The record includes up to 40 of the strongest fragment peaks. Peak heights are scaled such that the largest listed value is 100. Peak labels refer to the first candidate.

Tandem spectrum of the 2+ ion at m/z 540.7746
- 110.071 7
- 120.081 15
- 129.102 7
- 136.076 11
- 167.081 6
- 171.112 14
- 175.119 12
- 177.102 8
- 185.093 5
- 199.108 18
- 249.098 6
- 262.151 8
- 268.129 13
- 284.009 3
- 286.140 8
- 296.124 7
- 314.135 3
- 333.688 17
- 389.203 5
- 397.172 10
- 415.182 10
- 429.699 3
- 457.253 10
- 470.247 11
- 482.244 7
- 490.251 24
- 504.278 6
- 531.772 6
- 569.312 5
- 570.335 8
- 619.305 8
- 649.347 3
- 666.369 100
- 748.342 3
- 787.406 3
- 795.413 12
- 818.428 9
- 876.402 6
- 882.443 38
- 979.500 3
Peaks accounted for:
mz,ion
175.119,y1+ +R
262.151,y2+ +S
470.247,y4+ +AH
569.312,y5+ +V
666.369,y6+ +P
333.688,y6++
795.413,y7+ +E
882.443,y8+ +S
979.500,y9+ +P
490.251,y9++
199.108,b2+ +TP
286.140,b3+ +S
415.182,b4+ +E
649.347,y6-NH3+
389.203,y7-H2O++
268.129,b3-H2O+
397.172,b4-H2O+
171.112,a2+
531.772,precursor-H2O++
167.081,int(PS-H2O)
185.093,int(PS)
296.124,int(PSE-H2O)
314.135,int(PSE)
110.071,imm. H
Best match: TPSEPVAHSR - 99%
PTMs: none
Chemical formula: C45H73N15O16
Error: -1.2 ppm
Cleavages seen: 8 of 9
Source protein: Insulin receptor substrate 4 (IRS4, O14654)
Location: 401-410
Stretches of unproven order: A7-H8

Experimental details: Sample origin: Homo sapiens. Fragmentation: HCD.